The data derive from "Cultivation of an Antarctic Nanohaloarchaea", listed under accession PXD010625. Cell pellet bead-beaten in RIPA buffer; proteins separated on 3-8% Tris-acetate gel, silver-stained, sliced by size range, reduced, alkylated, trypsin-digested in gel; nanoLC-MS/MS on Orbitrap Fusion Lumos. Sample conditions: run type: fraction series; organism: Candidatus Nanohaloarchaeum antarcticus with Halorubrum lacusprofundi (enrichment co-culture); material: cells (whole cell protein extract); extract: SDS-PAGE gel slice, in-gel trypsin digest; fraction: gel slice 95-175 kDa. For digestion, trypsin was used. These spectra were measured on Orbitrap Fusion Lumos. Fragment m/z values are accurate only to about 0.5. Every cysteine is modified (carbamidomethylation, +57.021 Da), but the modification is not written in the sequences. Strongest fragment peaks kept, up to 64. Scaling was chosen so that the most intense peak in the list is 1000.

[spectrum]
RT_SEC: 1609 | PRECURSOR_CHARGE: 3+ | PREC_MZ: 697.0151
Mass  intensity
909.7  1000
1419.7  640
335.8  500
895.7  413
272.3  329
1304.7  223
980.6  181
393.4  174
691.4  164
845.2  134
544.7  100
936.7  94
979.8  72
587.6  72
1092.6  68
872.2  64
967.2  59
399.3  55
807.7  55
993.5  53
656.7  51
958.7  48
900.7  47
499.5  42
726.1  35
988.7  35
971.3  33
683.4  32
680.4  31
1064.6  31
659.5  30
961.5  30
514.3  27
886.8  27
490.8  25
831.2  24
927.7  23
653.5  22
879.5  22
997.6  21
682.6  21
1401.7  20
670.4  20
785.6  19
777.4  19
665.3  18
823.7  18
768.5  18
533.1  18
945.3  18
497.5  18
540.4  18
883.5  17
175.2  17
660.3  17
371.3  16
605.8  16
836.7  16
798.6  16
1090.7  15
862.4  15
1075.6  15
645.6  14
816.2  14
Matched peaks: y1 (175.2) | y2 (272.3) | y5²⁺ (335.8) | y6²⁺ (393.4) | y8 (997.6) | y8²⁺ (499.5) | y11²⁺ (656.7) | y13³⁺ (544.7) | y16²⁺ (988.7) | b7 (879.5) | b8 (993.5) | b9 (1092.6) | b11 (1304.7) | b12 (1419.7) | b14²⁺ (845.2) | b15²⁺ (909.7) | b12-H2O (1401.7) | precursor-H2O³⁺ (691.4)
Proposed peptides:
1. LSEEYRTNVPDDLREPR | 0.99
Modifications: none | Elemental formula: C88H141N27O32 | Precursor error: -0.1 ppm | Bonds covered: 11 of 16 | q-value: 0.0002 | Observed mass: 2088.023 Da